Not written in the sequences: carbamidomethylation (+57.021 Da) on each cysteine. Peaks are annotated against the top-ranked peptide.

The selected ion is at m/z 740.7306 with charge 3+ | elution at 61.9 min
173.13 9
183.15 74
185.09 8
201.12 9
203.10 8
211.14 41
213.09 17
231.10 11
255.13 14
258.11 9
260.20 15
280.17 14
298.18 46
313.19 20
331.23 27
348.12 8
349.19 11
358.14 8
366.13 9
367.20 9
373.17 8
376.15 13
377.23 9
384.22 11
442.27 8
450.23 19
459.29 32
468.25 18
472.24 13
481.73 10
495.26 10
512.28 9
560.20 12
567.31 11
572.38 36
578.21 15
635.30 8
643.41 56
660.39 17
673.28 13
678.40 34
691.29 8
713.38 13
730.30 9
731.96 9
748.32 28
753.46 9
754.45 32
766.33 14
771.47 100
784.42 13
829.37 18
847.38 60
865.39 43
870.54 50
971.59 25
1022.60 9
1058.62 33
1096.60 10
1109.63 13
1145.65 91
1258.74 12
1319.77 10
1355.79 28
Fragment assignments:
- y2, 260.20
- y3, 331.23
- y4, 459.29
- y5, 572.38
- y6, 643.41
- y7, 771.47
- y8, 870.54
- y9, 971.59
- y10, 1058.62
- y11, 1145.65
- y12, 1258.74
- y13, 1355.79
- y13^2, 678.40
- b2, 231.10
- b7, 766.33
- b8, 865.39
- y4-NH3, 442.27
- y7-NH3, 754.45
- b2-H2O, 213.09
- b3-H2O, 376.15
- b5-H2O, 578.21
- b6-H2O, 691.29
- b7-H2O, 748.32
- b8-H2O, 847.38
- a2, 203.10
- int. SL-CO, 173.13
- int. PI-CO, 183.15
- int. SL, 201.12
- int. PI, 211.14
- int. PIS-H2O, 280.17
- int. PIS, 298.18
- int. QAI, 313.19
- int. YN[+0.9840]S-H2O, 348.12
- int. YN[+0.9840]S, 366.13
- int. N[+0.9840]SLG, 373.17
- int. AIQA, 384.22
Candidate sequences:
* ETYN[+0.9840]SLGVPISSTVQAIQAIK (prob. 95%)
Mods: deamidation on N4
Precursor error: +0.6 ppm
Share of listed intensity explained: 76%
Source protein: Allophycocyanin beta chain (apcB, Q01952)
Protein positions: 114-134

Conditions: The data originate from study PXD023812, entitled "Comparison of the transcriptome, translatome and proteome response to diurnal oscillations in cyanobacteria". Species sampled: Synechocystis sp. PCC 6803 substr. GT-I. Enzymatic digestion was performed using trypsin. These are HCD spectra acquired on Q Exactive HF.